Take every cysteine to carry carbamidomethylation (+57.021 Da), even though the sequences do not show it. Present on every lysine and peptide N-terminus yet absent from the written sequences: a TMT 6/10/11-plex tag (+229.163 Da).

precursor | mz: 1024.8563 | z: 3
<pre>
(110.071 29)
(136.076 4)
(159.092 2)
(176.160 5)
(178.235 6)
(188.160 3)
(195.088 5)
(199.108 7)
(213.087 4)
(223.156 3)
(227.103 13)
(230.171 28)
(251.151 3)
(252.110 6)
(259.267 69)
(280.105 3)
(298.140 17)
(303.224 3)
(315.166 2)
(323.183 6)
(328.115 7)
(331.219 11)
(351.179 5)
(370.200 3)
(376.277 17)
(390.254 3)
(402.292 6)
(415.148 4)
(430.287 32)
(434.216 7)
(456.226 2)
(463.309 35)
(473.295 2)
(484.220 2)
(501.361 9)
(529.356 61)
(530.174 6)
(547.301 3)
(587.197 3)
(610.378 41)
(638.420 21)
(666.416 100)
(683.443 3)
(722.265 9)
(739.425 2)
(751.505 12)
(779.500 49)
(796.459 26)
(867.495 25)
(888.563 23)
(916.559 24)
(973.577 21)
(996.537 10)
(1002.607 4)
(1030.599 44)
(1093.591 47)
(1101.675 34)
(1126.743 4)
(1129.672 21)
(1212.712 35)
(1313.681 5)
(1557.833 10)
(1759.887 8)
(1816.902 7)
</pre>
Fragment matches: 376.277 [y1], 463.309 [y2], 610.378 [y3], 796.459 [y4], 867.495 [y5], 996.537 [y6], 1093.591 [y7], 547.301 [y7^2], 1313.681 [y9], 331.219 [b1], 430.287 [b2], 529.356 [b3], 666.416 [b4], 779.500 [b5], 390.254 [b5^2], 916.559 [b6], 973.577 [b7], 1030.599 [b8], 1129.672 [b9], 1557.833 [b13], 1759.887 [b15], 1816.902 [b16], 223.156 [y2-H2O^2], 1212.712 [b10-H2O], 303.224 [a1], 402.292 [a2], 501.361 [a3], 638.420 [a4], 751.505 [a5], 888.563 [a6], 1002.607 [a8], 1101.675 [a9], 195.088 [int HG], 199.108 [int TP], 213.087 [int PD], 227.103 [int PE], 251.151 [int HL], 252.110 [int HGG], 298.140 [int PEA], 315.166 [int GGVT], 328.115 [int PDD], 351.179 [int HGGV], 415.148 [int PDDS], 484.220 [int PEAW], 530.174 [int PDDSD], 587.197 [int PDDSDG], 110.071 [Imm-H], 136.076 [Imm-Y], 159.092 [Imm-W], 230.171 [tag ion]
Rank 1: TVVHLHGGVTPDDSDGYPEAWFSK
Estimated confidence: very high
Share of listed intensity explained: 88% | Cleavages seen: 19 of 23 | Protein: Laccase (cotA, P07788) | Species: Bacillus subtilis

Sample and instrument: The origin of the sample is Bacillus subtilis PY79. Sample details: strain: PY79; material: mature spores; extract: high pH reversed-phase peptide fraction; fraction: 4. Proteolysis: trypsin. The experiment used Orbitrap Fusion as its mass spectrometer.